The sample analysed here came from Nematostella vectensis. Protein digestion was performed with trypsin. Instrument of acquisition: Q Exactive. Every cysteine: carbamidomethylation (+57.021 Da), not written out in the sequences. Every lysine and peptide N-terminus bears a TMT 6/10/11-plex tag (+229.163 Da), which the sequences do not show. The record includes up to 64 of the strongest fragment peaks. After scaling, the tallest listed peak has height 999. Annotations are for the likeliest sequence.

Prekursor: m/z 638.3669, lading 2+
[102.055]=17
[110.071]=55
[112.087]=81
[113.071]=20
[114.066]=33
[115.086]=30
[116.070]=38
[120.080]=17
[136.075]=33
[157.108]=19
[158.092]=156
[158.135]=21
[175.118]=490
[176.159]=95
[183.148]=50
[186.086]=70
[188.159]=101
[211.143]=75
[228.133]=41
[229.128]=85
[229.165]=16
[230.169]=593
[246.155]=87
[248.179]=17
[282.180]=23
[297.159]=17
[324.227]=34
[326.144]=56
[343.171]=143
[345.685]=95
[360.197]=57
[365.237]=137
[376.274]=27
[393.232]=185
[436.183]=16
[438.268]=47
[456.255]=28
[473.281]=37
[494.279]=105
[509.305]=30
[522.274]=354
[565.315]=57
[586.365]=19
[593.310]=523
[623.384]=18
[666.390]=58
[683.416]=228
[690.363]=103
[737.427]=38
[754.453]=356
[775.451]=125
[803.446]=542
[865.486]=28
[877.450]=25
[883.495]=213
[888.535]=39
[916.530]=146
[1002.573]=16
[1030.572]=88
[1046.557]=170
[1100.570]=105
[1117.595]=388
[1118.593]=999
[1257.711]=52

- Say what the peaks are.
  175.12: y(1), 246.16: y(2), 360.20: y(3), 473.28: y(4), 586.37: y(5), 683.42: y(6), 754.45: y(7), 883.50: y(8), 393.23: b(1), 522.27: b(2), 593.31: b(3), 690.36: b(4), 803.45: b(5), 916.53: b(6), 1030.57: b(7), 157.11: y(1)-18, 158.09: y(1)-17, 229.13: y(2)-17, 343.17: y(3)-17, 456.26: y(4)-17, 666.39: y(6)-17, 737.43: y(7)-17, 865.49: y(8)-18, 365.24: a(1), 494.28: a(2), 565.32: a(3), 775.45: a(5), 888.54: a(6), 1002.57: a(7), 183.15: internal PL-28, 186.09: internal NA, 211.14: internal PL, 228.13: internal IN, 282.18: internal APL, 324.23: internal PLI, 438.27: internal PLIN, 509.31: internal PLINA, 102.06: imm E, 112.09: imm R-17, 136.08: imm Y, 230.17: whole tag

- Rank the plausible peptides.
  YEAPLINAR (high)